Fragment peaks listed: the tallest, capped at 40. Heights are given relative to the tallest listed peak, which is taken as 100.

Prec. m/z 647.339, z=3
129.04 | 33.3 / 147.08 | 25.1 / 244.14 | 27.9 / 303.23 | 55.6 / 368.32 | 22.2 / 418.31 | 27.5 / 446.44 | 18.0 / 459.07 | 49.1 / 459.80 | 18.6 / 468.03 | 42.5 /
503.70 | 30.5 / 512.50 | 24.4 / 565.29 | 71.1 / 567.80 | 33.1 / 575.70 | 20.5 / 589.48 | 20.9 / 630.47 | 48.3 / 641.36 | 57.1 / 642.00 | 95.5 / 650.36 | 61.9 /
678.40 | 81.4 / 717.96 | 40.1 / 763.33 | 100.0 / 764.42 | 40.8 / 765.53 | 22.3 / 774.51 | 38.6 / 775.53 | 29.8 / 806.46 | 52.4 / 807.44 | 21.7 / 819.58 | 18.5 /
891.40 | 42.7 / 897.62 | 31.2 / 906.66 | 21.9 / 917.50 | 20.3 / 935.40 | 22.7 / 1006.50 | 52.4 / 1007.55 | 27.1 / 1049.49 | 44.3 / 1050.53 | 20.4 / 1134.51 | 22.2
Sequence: AFRSSTIQDQQLFDRK, probability 0.99
Modifications: none | Elemental formula: C84H134N26O27 | Calculated mass: 1938.9912 Da | Explained intensity: 70% | Bonds covered: 11 of 15 | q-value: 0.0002 | Taxon: Mus musculus | Order not shown by the fragments: F2-T6
Annotation:
  763.33 b7
  678.40 y5
  565.29 y4
  650.36 b6
  641.36 p-18^3+
  303.23 y2
  1006.50 b9
  806.46 y6
  1049.49 y8
  891.40 b8
  468.03 y7^2+
  764.42 b7 isotope
  129.04 y1-18
  567.80 b10^2+
  897.62 b15^2+
  503.70 b9^2+
  418.31 y3
  1007.55 b9 isotope
  147.08 y1
  935.40 y15^2+
  1134.51 b10
  807.44 y6 isotope
  589.48 y9^2+
  1050.53 y8 isotope
  917.50 y7-17
  819.58 b14^2+
  446.44 b8^2+

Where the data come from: Taxonomy: Mus musculus. The digesting enzyme was trypsin. The instrument in this experiment was Orbitrap Fusion; ions were fragmented by HCD. Fragments were measured at unit resolution, so match them within 0.5 m/z.